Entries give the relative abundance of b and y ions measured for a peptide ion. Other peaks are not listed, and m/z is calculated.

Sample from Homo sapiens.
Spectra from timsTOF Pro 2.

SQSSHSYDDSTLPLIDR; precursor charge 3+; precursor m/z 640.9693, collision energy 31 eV
303.130 (302) = b3
307.187 (598) = y5(2+)
363.729 (293) = y6(2+)
403.230 (176) = y3
504.189 (384) = b9(2+)
516.314 (229) = y4
527.221 (138) = b5
547.705 (278) = b10(2+)
598.229 (337) = b11(2+)
613.367 (999) = y5
614.253 (26) = b6
654.771 (155) = b12(2+)
726.451 (155) = y6
827.499 (85) = y7
853.405 (337) = y15(2+)
892.343 (223) = b8
914.531 (149) = y8
917.434 (196) = y16(2+)
1007.370 (173) = b9
1029.557 (217) = y9
1094.402 (70) = b10
1195.450 (114) = b11
1308.534 (176) = b12

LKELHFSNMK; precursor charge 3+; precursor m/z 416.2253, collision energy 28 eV
392.196 (787) = y3
479.228 (939) = y4
621.372 (833) = b5
626.297 (545) = y5
876.440 (999) = y7
1005.482 (530) = y8

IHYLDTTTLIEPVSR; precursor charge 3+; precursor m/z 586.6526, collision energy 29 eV
251.150 (162) = b2
414.214 (434) = b3
457.769 (507) = y8(2+)
458.272 (884) = y4
527.298 (277) = b4
529.779 (403) = b9(2+)
587.315 (732) = y5
642.325 (403) = b5
700.399 (999) = y6
743.372 (528) = b6
813.483 (497) = y7
844.420 (622) = b7
914.531 (387) = y8
945.468 (476) = b8
1058.552 (241) = b9
1171.636 (398) = b10
1344.737 (105) = y12
1397.731 (47) = b12

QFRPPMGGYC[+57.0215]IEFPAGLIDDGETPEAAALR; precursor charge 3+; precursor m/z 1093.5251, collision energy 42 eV
359.240 (473) = y3
430.277 (271) = y4
432.235 (491) = b3
501.314 (341) = y5
630.357 (462) = y6
654.305 (578) = b11(2+)
718.826 (768) = b12(2+)
727.410 (999) = y7
735.875 (716) = y14(2+)
757.381 (491) = b6
792.360 (612) = b13(2+)
814.403 (583) = b7
828.457 (358) = y8
840.887 (560) = b14(2+)
848.431 (439) = y17(2+)
876.405 (537) = b15(2+)
904.916 (653) = b16(2+)
921.965 (612) = y18(2+)
957.500 (237) = y9
961.458 (283) = b17(2+)
986.487 (283) = y19(2+)
1014.521 (525) = y10
1018.000 (150) = b18(2+)
1075.514 (64) = b19(2+)
1123.044 (583) = y21(2+)
1129.548 (370) = y11
1133.027 (237) = b20(2+)
1161.538 (485) = b21(2+)
1194.518 (173) = b10
1226.059 (404) = b22(2+)
1244.575 (549) = y12
1276.583 (421) = b23(2+)
1307.602 (133) = b11
1357.659 (347) = y13
1436.645 (127) = b12
1470.743 (254) = y14
1527.765 (179) = y15
1583.713 (214) = b13

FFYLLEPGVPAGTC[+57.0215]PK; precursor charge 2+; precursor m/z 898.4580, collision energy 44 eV
244.166 (198) = y2
295.144 (153) = b2
404.196 (177) = y3
458.207 (205) = b3
505.244 (198) = y4
562.265 (103) = y5
571.292 (280) = b4
633.302 (232) = y6
684.376 (325) = b5
730.355 (413) = y7
813.418 (182) = b6
829.424 (203) = y8
886.445 (182) = y9
967.492 (124) = b8
983.498 (999) = y10
1066.561 (158) = b9
1112.541 (394) = y11
1225.625 (215) = y12

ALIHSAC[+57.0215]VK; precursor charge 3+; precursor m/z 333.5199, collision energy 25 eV
351.174 (999) = y6(2+)
406.212 (537) = y3
477.249 (591) = y4
522.303 (401) = b5
564.281 (578) = y5
701.340 (394) = y6

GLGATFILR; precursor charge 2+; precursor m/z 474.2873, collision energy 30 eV
288.203 (348) = y2
401.287 (303) = y3
548.355 (999) = y4
649.403 (534) = y5
720.440 (163) = y6
777.462 (526) = y7

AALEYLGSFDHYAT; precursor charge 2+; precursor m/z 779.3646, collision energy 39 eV
256.166 (751) = b3
385.208 (883) = b4
491.225 (395) = y4
548.271 (565) = b5
606.252 (705) = y5
661.356 (705) = b6
718.377 (434) = b7
753.320 (859) = y6
805.409 (194) = b8
840.352 (426) = y7
897.374 (999) = y8
952.477 (441) = b9
1010.458 (945) = y9
1173.521 (697) = y10
1204.563 (310) = b11
1302.564 (674) = y11
1367.627 (302) = b12
1415.648 (643) = y12

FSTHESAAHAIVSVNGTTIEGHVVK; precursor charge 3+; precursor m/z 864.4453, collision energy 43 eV
345.250 (352) = y3
473.214 (319) = b4
484.715 (423) = b9(2+)
492.280 (469) = y9(2+)
520.233 (361) = b10(2+)
520.790 (415) = y10(2+)
539.330 (203) = y5
576.775 (999) = b11(2+)
577.812 (406) = y11(2+)
602.257 (240) = b5
626.309 (410) = b12(2+)
627.346 (419) = y12(2+)
668.373 (270) = y6
669.826 (510) = b13(2+)
760.326 (402) = b7
776.381 (460) = b15(2+)
781.457 (203) = y7
831.363 (216) = b8
855.416 (390) = b17(2+)
882.504 (307) = y8
968.422 (124) = b9
983.552 (211) = y9
995.539 (323) = y20(2+)
1027.003 (265) = b20(2+)
1039.459 (232) = b10
1040.573 (626) = y10
1124.043 (149) = b22(2+)
1128.590 (307) = y22(2+)
1152.543 (303) = b11
1154.616 (647) = y11
1173.577 (211) = b23(2+)
1251.612 (381) = b12
1253.685 (220) = y12
1340.717 (236) = y13
1437.712 (37) = b14
1439.785 (203) = y14
1552.869 (153) = y15

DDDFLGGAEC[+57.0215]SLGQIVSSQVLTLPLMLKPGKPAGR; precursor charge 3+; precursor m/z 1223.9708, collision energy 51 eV
493.157 (496) = b4
584.355 (999) = y11(2+)
632.882 (537) = y12(2+)
682.399 (838) = y7
720.284 (315) = b7
739.947 (751) = y14(2+)
791.321 (362) = b8
920.363 (442) = b9
953.569 (630) = y18(2+)
997.085 (704) = y19(2+)
1080.394 (148) = b10
1167.703 (241) = y11
1440.296 (349) = y27(2+)

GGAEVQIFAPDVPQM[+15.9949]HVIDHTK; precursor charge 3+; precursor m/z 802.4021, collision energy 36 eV
542.257 (572) = b6
655.341 (572) = b7
660.840 (553) = y11(2+)
718.354 (437) = y12(2+)
766.880 (999) = y13(2+)
802.398 (989) = y14(2+)
802.409 (534) = b8
849.458 (475) = y7
875.933 (699) = y15(2+)
932.475 (912) = y16(2+)
1046.038 (989) = y18(2+)
1110.560 (601) = y19(2+)
1221.604 (514) = y10
1532.753 (495) = y13

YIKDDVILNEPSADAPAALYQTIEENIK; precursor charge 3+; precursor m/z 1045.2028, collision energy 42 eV
260.197 (371) = y2
487.761 (617) = y8(2+)
520.277 (471) = b4
602.316 (999) = b10(2+)
625.835 (513) = y10(2+)
632.325 (204) = y5
729.877 (319) = b13(2+)
734.372 (622) = b6
745.398 (419) = y13(2+)
745.409 (324) = y6
780.917 (779) = y14(2+)
787.391 (309) = b14(2+)
822.909 (424) = b15(2+)
846.457 (335) = y7
847.456 (685) = b7
906.954 (377) = b17(2+)
942.473 (706) = b18(2+)
960.540 (261) = b8
965.991 (638) = y18(2+)
974.515 (345) = y8
999.015 (408) = b19(2+)
1030.513 (528) = y19(2+)
1074.583 (146) = b9
1137.579 (330) = y9
1144.076 (513) = y21(2+)
1144.576 (152) = b21(2+)
1203.626 (204) = b10
1250.663 (293) = y10
1251.642 (204) = b23(2+)
1321.700 (272) = y11
1392.737 (47) = y12
1458.747 (47) = b13
1489.790 (105) = y13
1560.827 (167) = y14
1644.812 (220) = b15

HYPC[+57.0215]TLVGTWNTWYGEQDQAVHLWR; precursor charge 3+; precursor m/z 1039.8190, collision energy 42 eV
237.645 (74) = y3(2+)
301.130 (999) = b2
361.198 (660) = y2
474.282 (702) = y3
611.341 (702) = y4
669.831 (991) = y11(2+)
710.410 (636) = y5
715.830 (231) = b12(2+)
751.363 (611) = y12(2+)
772.345 (396) = b6
781.447 (462) = y6
808.869 (685) = b13(2+)
871.413 (413) = b7
928.435 (570) = b8
1024.532 (190) = y8
1029.482 (330) = b9
1104.976 (652) = b18(2+)
1322.587 (272) = b22(2+)
1329.604 (677) = b11
1338.655 (429) = y11
1360.637 (677) = y22(2+)
1379.129 (958) = b23(2+)
1409.164 (413) = y23(2+)
1430.652 (685) = b12